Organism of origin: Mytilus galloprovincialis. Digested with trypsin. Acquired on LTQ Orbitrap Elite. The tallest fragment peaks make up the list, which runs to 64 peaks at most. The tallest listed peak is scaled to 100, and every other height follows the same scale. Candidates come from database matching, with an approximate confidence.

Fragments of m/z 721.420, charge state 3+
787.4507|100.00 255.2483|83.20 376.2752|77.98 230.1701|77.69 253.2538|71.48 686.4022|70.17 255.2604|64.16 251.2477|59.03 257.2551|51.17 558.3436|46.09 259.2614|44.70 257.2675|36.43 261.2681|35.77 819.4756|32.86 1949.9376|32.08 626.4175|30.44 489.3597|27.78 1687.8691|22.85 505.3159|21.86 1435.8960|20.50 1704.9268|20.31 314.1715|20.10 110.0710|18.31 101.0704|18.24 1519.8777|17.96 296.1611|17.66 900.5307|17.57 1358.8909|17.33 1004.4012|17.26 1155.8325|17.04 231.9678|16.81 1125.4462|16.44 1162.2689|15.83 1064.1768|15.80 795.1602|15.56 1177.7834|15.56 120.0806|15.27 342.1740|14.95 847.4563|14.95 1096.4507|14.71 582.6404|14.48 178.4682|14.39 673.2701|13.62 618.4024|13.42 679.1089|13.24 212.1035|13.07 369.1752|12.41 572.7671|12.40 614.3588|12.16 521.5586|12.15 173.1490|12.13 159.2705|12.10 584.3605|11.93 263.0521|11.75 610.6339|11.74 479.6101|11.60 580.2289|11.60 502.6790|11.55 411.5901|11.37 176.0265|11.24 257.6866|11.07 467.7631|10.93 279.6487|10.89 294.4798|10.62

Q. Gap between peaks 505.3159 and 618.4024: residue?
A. The gap is 113.0865, which matches leucine or isoleucine (L/I), residue mass 113.0841.

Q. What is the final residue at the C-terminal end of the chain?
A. Lysine (K).

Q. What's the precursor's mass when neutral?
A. Subtract 1.00728 from the m/z and multiply the result by 3: 2161.238 Da.

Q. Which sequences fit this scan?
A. (tmt)-TINQTIQTTLNSLEK(tmt), 0.99

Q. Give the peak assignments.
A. 101.07 = Q immonium; 230.17 = tag ion; 376.28 = y1; 505.32 = y2; 558.34 = b3; 618.40 = y3; 686.40 = b4; 787.45 = b5; 819.48 = y5; 900.53 = b6

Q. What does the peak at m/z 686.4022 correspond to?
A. The ion b4 gives the peak at m/z 686.4022; it corresponds to the first 4 residues (TINQ), charge 1+.

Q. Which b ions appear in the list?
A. b3, b4, b5 and b6.

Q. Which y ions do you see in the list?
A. y1, y2, y3 and y5.

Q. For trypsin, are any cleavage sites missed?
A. No missed cleavages.